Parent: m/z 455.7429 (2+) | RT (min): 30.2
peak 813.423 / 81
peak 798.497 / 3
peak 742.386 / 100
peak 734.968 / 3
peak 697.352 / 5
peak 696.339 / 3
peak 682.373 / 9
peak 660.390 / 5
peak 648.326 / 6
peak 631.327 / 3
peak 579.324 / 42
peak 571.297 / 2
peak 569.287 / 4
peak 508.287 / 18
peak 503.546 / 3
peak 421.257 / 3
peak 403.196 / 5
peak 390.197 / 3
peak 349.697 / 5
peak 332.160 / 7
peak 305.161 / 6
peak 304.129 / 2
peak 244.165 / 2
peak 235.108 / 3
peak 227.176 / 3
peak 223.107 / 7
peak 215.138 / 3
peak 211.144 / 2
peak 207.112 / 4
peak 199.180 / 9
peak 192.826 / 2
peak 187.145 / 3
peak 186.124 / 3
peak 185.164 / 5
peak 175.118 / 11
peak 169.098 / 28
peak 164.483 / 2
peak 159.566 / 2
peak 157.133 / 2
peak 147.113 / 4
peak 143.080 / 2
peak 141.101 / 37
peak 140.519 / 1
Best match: PAYASVFR (very high)
Modifications: none | Formula: C43H63N11O11 | From protein: Ribosome biogenesis protein BRX1 homolog 1 (BRIX1-1, Q9LE16) | Location: 43-50 | Taxon: Arabidopsis thaliana | Measured neutral mass: 909.471 Da | Residues whose order the peaks leave open: V6-F7
Peak annotations: 141.101: a2+, 169.098: b2+, 175.118: y1+, 207.112: internal AY-CO, 235.108: internal AY, 305.161: y2-NH3+, 332.160: b3+, 403.196: b4+, 421.257: y3+, 508.287: y4+, 579.324: y5+, 742.386: y6+, 813.423: y7+

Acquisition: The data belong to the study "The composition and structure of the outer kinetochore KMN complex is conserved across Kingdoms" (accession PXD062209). The sample was taken from Arabidopsis thaliana. Arabidopsis cell cultures expressing GSrhino-tagged baits; GSrhino affinity pull-down, on-bead tryptic digestion; LC-MS/MS on Q Exactive; NSAF-based filtering against a control AP-MS dataset. For digestion, trypsin was used. The measurements were made on Q Exactive.